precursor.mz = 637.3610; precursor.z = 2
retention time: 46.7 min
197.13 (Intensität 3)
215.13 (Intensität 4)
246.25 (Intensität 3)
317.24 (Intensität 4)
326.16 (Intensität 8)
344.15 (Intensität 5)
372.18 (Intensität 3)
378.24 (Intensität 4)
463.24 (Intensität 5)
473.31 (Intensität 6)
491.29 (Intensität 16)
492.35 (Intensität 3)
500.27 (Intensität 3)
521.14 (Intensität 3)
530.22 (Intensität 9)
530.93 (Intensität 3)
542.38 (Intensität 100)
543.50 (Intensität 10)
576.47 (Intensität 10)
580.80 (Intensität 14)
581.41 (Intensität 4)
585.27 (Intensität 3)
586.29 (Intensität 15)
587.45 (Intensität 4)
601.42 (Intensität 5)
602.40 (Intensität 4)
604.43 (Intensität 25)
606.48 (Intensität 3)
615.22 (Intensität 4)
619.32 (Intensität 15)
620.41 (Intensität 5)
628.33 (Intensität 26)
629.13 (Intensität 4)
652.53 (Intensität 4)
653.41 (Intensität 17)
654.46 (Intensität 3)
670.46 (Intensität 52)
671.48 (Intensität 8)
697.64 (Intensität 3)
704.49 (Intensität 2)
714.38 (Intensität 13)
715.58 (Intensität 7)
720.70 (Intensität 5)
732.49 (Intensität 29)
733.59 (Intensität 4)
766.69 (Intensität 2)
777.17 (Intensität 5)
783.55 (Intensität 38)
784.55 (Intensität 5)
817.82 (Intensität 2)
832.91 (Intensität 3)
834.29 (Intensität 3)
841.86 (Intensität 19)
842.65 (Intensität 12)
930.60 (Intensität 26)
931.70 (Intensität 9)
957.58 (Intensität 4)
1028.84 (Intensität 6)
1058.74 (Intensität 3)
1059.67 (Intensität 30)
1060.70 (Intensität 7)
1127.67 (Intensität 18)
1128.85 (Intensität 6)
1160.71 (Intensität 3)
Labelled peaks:
y(2)+	246.25
y(3)+	317.24
y(5)+	542.38
y(6)+	670.46
y(7)+	783.55
y(8)+	930.60
y(9)+	1059.67
y(9)++	530.22
y(10)+	1160.71
y(10)++	580.80
b(2)+	215.13
b(3)+	344.15
b(4)+	491.29
b(5)+	604.43
b(6)+	732.49
b(8)+	957.58
b(10)+	1127.67
y(6)-NH3+	653.41
b(2)-H2O+	197.13
b(3)-H2O+	326.16
b(4)-H2O+	473.31
b(6)-H2O+	714.38
a(4)+	463.24
a(6)+	704.49
precursor-H2O++	628.33
b(4)+ iso1	492.35
y(5)+ iso1	543.50
y(6)-NH3+ iso1	654.46
y(6)+ iso1	671.48
b(6)+ iso1	733.59
y(7)+ iso1	784.55
y(8)+ iso1	931.70
y(9)+ iso1	1060.70
b(10)+ iso1	1128.85
Sequence: ITEFLQPQAVK
ID confidence: firm
Also possible: none in contention
Formula: C59H96N14O17; Calculated mass: 1272.7078 Da; Cleavages seen: 9 of 10; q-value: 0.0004; From protein: PTS system, fructose-specific IIC component (SAMN02745229_00588, A0A1M5TQ28); Species: Butyrivibrio fibrisolvens; Precursor neutral mass: 1272.707 Da; Residues the ladder does not order: P7-Q8

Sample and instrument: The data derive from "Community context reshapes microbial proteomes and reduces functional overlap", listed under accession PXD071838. Seven gut bacterial species were grown in YCFA medium with wheat straw fiber or fructose as single cultures, pairwise cultures and four-member consortia to test how community partners reshape each species' proteome. Cell pellets and culture supernatants were profiled by GeLC-MS/MS or fractionated shotgun proteomics. The protease here was trypsin. Fragmentation mode: CID. Low-resolution MS/MS; allow 0.5 m/z on fragment masses.